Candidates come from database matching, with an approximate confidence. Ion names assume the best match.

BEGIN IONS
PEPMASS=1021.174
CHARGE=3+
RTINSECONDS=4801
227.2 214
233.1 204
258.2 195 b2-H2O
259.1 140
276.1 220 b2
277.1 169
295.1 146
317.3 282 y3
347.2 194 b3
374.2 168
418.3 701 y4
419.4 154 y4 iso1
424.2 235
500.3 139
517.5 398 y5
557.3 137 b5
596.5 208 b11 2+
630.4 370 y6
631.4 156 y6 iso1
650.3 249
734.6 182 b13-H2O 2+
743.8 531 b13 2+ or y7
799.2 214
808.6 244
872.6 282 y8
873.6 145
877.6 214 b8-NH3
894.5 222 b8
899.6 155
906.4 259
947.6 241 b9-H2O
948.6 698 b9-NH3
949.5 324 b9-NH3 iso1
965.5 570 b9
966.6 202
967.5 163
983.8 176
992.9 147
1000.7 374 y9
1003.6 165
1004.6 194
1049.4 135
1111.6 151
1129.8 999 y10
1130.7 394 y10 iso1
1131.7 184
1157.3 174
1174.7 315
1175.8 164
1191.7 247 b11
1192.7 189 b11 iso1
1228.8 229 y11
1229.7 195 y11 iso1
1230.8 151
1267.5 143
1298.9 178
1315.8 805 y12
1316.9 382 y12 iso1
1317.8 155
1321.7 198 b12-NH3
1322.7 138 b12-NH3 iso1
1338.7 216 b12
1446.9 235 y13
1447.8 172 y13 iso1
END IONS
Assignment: QFAPIHAEAPEFM[Oxidation]EMSVEQEILVTGIK picked at isotope +1, 0.90
PTMs: oxidation on M13
Elemental formula: C137H214N32O43S2
Share of listed intensity explained: 67%
Bonds covered: 17 of 26
From protein: ATP synthase F(1) complex subunit beta, mitochondrial (ATP5F1B, P06576)
Protein's organism: Homo sapiens
Order not shown by the fragments: Q1-F2, P4-I5, H6-E8, P10-E11, M13-E14, E20-I21, G25-K27

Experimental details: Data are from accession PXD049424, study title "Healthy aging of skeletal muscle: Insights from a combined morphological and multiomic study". Species: Homo sapiens. Label-free proteomic profiling of healthy human skeletal muscle biopsies from two groups, to describe molecular differences in muscle under physiological conditions. The proteomes of the two groups were compared as part of a combined morphological, transcriptomic and proteomic study. The sample: material: skeletal muscle biopsy; clinical group: healthy (no neuromuscular disorder); extract: whole tissue protein lysate, tryptic digest. Protease for the digest: trypsin. Fragmentation by HCD; spectra measured on Orbitrap Fusion Lumos. The fragment scans are low resolution (about ±0.5 m/z).